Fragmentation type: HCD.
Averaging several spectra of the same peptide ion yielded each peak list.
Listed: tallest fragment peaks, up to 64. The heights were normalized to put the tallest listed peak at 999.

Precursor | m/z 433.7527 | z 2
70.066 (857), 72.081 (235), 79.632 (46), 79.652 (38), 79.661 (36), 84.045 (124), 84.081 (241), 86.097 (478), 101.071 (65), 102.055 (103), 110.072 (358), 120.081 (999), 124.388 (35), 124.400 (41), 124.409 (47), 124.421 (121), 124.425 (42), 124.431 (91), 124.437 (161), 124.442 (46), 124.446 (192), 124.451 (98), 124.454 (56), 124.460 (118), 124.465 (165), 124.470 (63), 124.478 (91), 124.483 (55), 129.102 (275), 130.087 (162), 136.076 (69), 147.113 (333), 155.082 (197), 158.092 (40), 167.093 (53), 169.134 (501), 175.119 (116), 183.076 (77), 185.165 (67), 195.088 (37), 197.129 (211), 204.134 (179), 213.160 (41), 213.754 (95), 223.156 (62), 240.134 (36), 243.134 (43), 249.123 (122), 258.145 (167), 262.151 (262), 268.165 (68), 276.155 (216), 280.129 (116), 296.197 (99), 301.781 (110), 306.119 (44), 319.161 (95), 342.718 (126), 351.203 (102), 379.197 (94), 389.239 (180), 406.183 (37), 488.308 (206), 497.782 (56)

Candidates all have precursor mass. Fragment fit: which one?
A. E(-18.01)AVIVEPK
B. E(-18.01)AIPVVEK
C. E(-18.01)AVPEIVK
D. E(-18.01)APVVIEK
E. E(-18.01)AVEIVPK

Final answer: D, E(-18.01)APVVIEK. Count of matched b and y ions: 3 for A, 4 for B, 5 for C, 8 for D and 3 for E.

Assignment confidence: 0.99
Peak assignments:
ion	m/z
Imm-P	70.066
Imm-V	72.081
a1	84.045
Imm-K-NH3	84.081
Imm-L/I	86.097
Imm-E	102.055
y1-H2O	129.102
y1-NH3	130.087
y1	147.113
a2	155.082
b2	183.076
y2-H2O	258.145
int. APV	268.165
y2	276.155
b3	280.129
int. PVV	296.197
y6++	342.718
a4	351.203
b4	379.197
y3	389.239
y4	488.308